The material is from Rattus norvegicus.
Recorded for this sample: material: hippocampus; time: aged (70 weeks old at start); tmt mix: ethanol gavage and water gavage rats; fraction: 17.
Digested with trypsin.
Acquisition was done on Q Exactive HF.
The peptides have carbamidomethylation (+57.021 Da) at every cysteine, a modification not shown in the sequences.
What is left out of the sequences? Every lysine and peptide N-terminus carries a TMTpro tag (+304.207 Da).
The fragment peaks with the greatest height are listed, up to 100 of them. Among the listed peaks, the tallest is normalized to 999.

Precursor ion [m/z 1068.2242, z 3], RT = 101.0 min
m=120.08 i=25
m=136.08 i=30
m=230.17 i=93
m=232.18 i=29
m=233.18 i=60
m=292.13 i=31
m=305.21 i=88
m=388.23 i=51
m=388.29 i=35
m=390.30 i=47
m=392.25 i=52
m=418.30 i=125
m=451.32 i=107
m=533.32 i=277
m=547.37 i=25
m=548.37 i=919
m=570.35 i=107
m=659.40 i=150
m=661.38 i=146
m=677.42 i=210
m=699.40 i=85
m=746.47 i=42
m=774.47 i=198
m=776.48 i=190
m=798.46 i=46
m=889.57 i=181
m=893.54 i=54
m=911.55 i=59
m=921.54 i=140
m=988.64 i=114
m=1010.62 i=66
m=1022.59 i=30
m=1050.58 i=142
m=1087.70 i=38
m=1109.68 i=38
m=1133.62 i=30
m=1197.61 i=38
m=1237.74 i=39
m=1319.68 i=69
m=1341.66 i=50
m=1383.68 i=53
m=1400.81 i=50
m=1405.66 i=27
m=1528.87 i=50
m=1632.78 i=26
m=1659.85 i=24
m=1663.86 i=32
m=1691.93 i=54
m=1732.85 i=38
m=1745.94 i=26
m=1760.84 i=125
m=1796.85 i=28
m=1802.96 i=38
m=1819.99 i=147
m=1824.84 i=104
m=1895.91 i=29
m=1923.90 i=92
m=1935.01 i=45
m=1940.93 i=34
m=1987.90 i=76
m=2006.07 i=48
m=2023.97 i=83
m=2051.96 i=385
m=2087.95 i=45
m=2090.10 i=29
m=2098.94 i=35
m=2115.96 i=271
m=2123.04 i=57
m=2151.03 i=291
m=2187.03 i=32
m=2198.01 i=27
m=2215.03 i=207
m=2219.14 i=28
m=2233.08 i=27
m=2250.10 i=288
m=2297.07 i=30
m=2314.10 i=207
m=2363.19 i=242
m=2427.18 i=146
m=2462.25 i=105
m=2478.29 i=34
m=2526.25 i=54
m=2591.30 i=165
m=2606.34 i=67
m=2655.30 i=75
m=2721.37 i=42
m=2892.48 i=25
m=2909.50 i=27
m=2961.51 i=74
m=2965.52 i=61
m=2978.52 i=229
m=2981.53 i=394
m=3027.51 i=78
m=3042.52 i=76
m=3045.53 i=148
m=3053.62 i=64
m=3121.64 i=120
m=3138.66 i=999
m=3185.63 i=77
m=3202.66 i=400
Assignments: -
Peptide call: not identified